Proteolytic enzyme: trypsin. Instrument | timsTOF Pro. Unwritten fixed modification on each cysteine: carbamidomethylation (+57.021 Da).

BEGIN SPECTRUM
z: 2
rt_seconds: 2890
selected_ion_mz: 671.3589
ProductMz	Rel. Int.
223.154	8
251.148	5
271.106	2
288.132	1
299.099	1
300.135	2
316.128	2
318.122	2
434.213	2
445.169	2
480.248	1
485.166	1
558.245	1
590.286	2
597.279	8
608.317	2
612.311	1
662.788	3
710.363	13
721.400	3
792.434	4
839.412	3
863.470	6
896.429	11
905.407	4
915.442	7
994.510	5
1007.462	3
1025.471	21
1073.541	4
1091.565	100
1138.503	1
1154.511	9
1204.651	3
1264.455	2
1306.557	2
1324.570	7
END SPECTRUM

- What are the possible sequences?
  HIPMAALQTGFR, 0.99

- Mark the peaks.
  480.248 (y4) | 608.317 (y5) | 721.400 (y6) | 792.434 (y7) | 863.470 (y8) | 994.510 (y9) | 1091.565 (y10) | 1204.651 (y11) | 251.148 (b2) | 1073.541 (y10-H2O) | 223.154 (a2) | 300.135 (internal-PMA) | 612.311 (internal-PMAALQ)
Likely also present: WEEGELYVCR (2+, m/z 670.80): 316.128 (b2) | 434.213 (y3) | 445.169 (b3) | 597.279 (y4) | 710.363 (y5) | 896.429 (y7) | 1025.471 (y8) | 1154.511 (y9)